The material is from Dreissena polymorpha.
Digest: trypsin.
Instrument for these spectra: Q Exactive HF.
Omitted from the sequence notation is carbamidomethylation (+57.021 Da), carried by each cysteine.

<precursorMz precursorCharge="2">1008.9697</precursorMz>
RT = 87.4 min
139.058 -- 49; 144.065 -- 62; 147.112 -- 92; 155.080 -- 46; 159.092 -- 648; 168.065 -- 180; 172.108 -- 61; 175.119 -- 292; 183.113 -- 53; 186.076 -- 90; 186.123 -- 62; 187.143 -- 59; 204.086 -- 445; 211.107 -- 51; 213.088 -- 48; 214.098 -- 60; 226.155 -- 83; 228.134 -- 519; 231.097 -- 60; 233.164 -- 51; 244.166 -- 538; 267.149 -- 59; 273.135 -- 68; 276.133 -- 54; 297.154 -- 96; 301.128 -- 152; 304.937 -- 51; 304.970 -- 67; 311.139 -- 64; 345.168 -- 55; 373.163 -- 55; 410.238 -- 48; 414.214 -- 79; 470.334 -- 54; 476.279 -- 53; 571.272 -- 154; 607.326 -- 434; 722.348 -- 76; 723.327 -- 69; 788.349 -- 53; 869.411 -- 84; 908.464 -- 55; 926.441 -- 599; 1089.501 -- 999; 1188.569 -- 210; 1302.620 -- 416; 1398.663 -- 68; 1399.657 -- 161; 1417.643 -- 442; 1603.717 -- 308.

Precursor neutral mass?
The m/z less the proton mass (1.00728), all multiplied by 2, is 2015.925 Da.

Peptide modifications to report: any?
No reportable modification.

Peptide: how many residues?
Residue count: 16.

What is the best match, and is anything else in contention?
INWWDNVYGFDMSTIR
ID confidence: confident

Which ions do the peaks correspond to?
159.092  imm. W
175.119  y(1)
211.107  b(2)-NH3
228.134  b(2)
273.135  internal NW-CO
301.128  internal NW
345.168  internal WW-CO
373.163  internal WW
414.214  b(3)
476.279  y(4)
607.326  y(5)
722.348  y(6)
869.411  y(7)
926.441  y(8)
1089.501  y(9)
1188.569  y(10)
1302.620  y(11)
1417.643  y(12)
1603.717  y(13)

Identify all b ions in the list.
b2 and b3.

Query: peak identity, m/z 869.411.
The ion observed at m/z 869.411 is y(7). It represents the last 7 residues (FDMSTIR), charge 1+.